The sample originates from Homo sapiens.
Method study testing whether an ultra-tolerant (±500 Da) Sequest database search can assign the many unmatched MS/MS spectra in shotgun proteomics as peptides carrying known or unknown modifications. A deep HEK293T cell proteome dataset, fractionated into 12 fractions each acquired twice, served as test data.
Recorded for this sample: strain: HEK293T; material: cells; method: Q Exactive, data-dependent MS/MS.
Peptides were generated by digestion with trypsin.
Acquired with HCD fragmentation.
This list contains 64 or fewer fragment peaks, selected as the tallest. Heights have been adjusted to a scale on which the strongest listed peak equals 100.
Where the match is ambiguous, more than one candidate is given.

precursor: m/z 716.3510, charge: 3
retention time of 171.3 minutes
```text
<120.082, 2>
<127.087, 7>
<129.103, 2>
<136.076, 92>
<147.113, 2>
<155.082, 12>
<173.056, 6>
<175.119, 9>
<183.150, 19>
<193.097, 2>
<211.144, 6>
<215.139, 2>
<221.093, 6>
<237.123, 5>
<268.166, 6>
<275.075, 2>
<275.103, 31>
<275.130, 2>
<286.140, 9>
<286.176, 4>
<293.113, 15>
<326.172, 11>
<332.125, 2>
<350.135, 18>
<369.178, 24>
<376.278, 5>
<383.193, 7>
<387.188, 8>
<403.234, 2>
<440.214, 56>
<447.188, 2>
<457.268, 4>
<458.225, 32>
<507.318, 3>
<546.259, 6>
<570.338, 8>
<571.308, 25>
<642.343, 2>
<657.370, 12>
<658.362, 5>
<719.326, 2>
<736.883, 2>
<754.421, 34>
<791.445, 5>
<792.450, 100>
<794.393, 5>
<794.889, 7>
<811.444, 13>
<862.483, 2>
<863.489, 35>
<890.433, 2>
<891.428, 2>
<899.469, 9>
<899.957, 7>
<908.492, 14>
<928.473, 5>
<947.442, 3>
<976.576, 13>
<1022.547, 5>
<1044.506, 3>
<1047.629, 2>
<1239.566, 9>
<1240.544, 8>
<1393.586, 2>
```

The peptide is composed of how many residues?
Peptide length = 19 residues.

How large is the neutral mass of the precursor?
2146.031 Da, obtained as 3 × (m/z − 1.00728).

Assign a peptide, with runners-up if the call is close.
[+42.0106]-SYGPLDMYRNPGPSGPQLR
Reliability: 99%

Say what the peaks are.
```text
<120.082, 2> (unassigned)
<127.087, 7> (unassigned)
<129.103, 2> (unassigned)
<136.076, 92> (imm Y)
<147.113, 2> (unassigned)
<155.082, 12> (unassigned)
<173.056, 6> (unassigned)
<175.119, 9> (y1)
<183.150, 19> (unassigned)
<193.097, 2> (unassigned)
<211.144, 6> (unassigned)
<215.139, 2> (unassigned)
<221.093, 6> (unassigned)
<237.123, 5> (unassigned)
<268.166, 6> (internal GPL)
<275.075, 2> (unassigned)
<275.103, 31> (b2-H2O)
<275.130, 2> (unassigned)
<286.140, 9> (unassigned)
<286.176, 4> (unassigned)
<293.113, 15> (b2)
<326.172, 11> (internal PLD)
<332.125, 2> (b3-H2O)
<350.135, 18> (b3)
<369.178, 24> (unassigned)
<376.278, 5> (unassigned)
<383.193, 7> (internal GPLD)
<387.188, 8> (unassigned)
<403.234, 2> (unassigned)
<440.214, 56> (unassigned)
<447.188, 2> (b4)
<457.268, 4> (unassigned)
<458.225, 32> (unassigned)
<507.318, 3> (unassigned)
<546.259, 6> (unassigned)
<570.338, 8> (y5)
<571.308, 25> (unassigned)
<642.343, 2> (unassigned)
<657.370, 12> (y6)
<658.362, 5> (unassigned)
<719.326, 2> (unassigned)
<736.883, 2> (y13++)
<754.421, 34> (y7)
<791.445, 5> (unassigned)
<792.450, 100> (unassigned)
<794.393, 5> (y14++)
<794.889, 7> (y14++ isotope)
<811.444, 13> (y8)
<862.483, 2> (unassigned)
<863.489, 35> (unassigned)
<890.433, 2> (unassigned)
<891.428, 2> (unassigned)
<899.469, 9> (y16++)
<899.957, 7> (unassigned)
<908.492, 14> (y9)
<928.473, 5> (unassigned)
<947.442, 3> (unassigned)
<976.576, 13> (unassigned)
<1022.547, 5> (y10)
<1044.506, 3> (unassigned)
<1047.629, 2> (unassigned)
<1239.566, 9> (b10)
<1240.544, 8> (unassigned)
<1393.586, 2> (unassigned)
```